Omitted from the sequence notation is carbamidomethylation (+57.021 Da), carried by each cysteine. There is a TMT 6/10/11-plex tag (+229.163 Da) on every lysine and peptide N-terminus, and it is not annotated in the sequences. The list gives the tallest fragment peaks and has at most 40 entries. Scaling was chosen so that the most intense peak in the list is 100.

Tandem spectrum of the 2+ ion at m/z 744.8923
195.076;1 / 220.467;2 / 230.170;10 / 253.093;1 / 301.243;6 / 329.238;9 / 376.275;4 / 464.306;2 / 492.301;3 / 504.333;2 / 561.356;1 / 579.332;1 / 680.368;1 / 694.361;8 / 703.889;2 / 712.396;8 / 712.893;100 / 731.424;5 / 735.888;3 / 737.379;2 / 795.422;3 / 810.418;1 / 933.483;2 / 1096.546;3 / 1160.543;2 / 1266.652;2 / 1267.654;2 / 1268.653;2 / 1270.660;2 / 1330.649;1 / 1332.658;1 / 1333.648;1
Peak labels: y_1 +K at 376.275 | y_3 +GA at 504.333 | y_6 +GSM[+15.9949] at 795.422 | y_9 +YSD at 1160.543 | b_1 +V at 329.238 | b_2 +Y at 492.301 | b_3 +S at 579.332 | b_4 +D at 694.361 | y_6-CH4SO at 731.424 | y_8-CH4SO at 933.483 | y_9-CH4SO at 1096.546 | a_1 at 301.243 | a_2 at 464.306 | parent-CH4SO++ at 712.893 | parent-H2O++ at 735.888 | cleaved tag at 230.170
Hits:
- VYSDGSM[+15.9949]GAK (confidence 0.99)
Modifications: oxidation on M7; Theoretical neutral mass: 1487.7696 Da; Error: +0.3 ppm; Explained intensity: 84%; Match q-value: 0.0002; Neutral mass: 1487.770 Da; Order not shown by the fragments: G5-M7, G8-A9

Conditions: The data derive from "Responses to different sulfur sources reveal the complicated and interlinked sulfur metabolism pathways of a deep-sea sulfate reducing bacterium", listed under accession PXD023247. Origin (species): Oceanidesulfovibrio marinus. Sample conditions: run type: fraction series; strain: CS1; material: cells. enzyme=trypsin. Fragmentation was carried out by HCD, with Q Exactive Plus as the instrument.